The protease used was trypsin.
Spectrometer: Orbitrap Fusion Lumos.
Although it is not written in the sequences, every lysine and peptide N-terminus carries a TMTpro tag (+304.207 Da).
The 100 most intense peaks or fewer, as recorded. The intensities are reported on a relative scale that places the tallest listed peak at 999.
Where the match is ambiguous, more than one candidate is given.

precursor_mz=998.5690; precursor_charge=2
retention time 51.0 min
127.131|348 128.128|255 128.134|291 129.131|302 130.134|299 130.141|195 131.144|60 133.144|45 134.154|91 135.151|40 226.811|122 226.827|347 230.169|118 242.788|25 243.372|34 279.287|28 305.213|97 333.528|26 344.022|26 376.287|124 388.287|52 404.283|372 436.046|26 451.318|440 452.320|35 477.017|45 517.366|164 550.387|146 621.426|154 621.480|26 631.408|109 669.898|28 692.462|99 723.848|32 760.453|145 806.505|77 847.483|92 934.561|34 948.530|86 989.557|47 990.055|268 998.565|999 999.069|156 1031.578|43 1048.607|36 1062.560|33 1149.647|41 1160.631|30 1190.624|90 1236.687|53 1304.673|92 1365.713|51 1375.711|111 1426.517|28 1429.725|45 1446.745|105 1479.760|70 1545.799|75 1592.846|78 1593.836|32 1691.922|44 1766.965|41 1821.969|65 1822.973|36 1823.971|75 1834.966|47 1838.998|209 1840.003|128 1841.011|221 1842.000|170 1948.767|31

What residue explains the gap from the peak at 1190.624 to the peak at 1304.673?
The observed gap, 114.049, agrees with the residue mass of asparagine (N), 114.043.

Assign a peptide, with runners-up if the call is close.
  VINESTNQNAAVK (prob. 0.99)

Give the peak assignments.
451.318 [y1+]; 550.387 [y2+]; 621.426 [y3+]; 692.462 [y4+]; 806.505 [y5+]; 934.561 [y6+]; 1048.607 [y7+]; 1149.647 [y8+]; 1236.687 [y9+]; 1365.713 [y10+]; 1479.760 [y11+]; 1592.846 [y12+]; 404.283 [b1+]; 517.366 [b2+]; 631.408 [b3+]; 760.453 [b4+]; 847.483 [b5+]; 948.530 [b6+]; 1062.560 [b7+]; 1190.624 [b8+]; 1304.673 [b9+]; 1375.711 [b10+]; 1446.745 [b11+]; 1545.799 [b12+]; 1031.578 [y7-NH3+]; 1429.725 [b11-NH3+]; 376.287 [a1+]; 989.557 [parent-H2O++]; 990.055 [parent-NH3++]; 998.565 [parent++]; 305.213 [tag ion]; 127.131 [reporter]; 128.128 [reporter]; 128.134 [reporter]; 129.131 [reporter]; 130.134 [reporter]; 130.141 [reporter]; 131.144 [reporter]; 133.144 [reporter]; 134.154 [reporter]; 135.151 [reporter]; 452.320 [y1+ M+1]; 999.069 [parent++ M+1]

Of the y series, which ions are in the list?
y1, y2, y3, y4, y5, y6, y7, y8, y9, y10, y11 and y12.

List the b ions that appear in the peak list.
b1, b2, b3, b4, b5, b6, b7, b8, b9, b10, b11 and b12.

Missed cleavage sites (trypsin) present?
The peptide contains none.